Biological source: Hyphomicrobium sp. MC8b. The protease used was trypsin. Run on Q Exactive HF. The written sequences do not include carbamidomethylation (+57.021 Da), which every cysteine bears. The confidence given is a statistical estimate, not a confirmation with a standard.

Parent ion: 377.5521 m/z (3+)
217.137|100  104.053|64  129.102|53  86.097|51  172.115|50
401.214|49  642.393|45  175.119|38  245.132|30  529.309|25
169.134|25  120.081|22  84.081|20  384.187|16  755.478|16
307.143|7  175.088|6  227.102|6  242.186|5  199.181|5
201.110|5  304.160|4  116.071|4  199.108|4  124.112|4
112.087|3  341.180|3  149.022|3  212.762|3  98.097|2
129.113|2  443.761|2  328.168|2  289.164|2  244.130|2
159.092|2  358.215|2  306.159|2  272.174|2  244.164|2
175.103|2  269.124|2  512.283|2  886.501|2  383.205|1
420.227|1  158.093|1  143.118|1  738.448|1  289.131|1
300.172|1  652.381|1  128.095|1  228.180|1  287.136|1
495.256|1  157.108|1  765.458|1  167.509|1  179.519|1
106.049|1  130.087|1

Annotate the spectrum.
y1 +R = 175.12, y2 +E = 304.16, y3 +P = 401.21, y3(2+) = 201.11, y4 +K = 529.31, y5 +L = 642.39, y6 +I = 755.48, y7(2+) +M = 443.76, b2 +ML = 245.13, y1-H2O = 157.11, y1-NH3 = 158.09, y2-NH3 = 287.14, y3-H2O = 383.21, y3-NH3 = 384.19, y4-NH3 = 512.28, y6-NH3 = 738.45, a2 = 217.14, internal PE-CO = 199.11, internal PE = 227.10, internal LK = 242.19, internal LMI = 358.22, immonium K-NH3 = 84.08, immonium L/I = 86.10, immonium M = 104.05, immonium R-NH3 = 112.09, immonium R = 129.11

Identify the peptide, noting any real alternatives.
* MLMILKPER (prob. 0.99)